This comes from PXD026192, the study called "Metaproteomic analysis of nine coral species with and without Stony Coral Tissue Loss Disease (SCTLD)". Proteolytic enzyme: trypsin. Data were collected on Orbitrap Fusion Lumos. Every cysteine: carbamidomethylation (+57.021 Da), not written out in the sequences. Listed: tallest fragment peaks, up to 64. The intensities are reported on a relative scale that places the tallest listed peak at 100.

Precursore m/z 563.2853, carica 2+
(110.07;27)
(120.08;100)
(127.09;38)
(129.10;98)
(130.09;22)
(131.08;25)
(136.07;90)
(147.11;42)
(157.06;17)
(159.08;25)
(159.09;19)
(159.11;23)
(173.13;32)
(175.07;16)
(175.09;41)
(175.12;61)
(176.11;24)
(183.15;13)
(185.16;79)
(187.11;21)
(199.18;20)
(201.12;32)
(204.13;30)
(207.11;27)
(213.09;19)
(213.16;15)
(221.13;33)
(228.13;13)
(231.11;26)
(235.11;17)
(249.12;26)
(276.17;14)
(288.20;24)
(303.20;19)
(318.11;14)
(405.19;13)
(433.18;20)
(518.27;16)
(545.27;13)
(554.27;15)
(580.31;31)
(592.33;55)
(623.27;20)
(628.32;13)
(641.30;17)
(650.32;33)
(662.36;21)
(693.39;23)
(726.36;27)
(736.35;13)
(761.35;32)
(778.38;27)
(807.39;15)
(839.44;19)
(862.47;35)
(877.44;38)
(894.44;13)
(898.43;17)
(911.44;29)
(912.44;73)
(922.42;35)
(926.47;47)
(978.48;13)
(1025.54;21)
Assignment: FTVQTMDVGK
Confidence: 0.99
Other candidates: none close
Modifications: none; Molecular formula: C49H80N12O16S; Monoisotopic mass: 1124.5536 Da; Intensity explained: 33%; Bond coverage: 7 of 9; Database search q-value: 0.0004; Measured neutral mass: 1124.556 Da; Order not fixed by the main ion series: T5-D7
Fragment matches: 147.11 -> y1; 204.13 -> y2; 303.20 -> y3; 650.32 -> y6; 778.38 -> y7; 877.44 -> y8; 978.48 -> y9; 249.12 -> b2; 922.42 -> b8; 129.10 -> y1-H2O; 130.09 -> y1-NH3; 187.11 -> y2-NH3; 761.35 -> y7-NH3; 231.11 -> b2-H2O; 221.13 -> a2; 894.44 -> a8; 554.27 -> prec-H2O(2+); 120.08 -> immonium F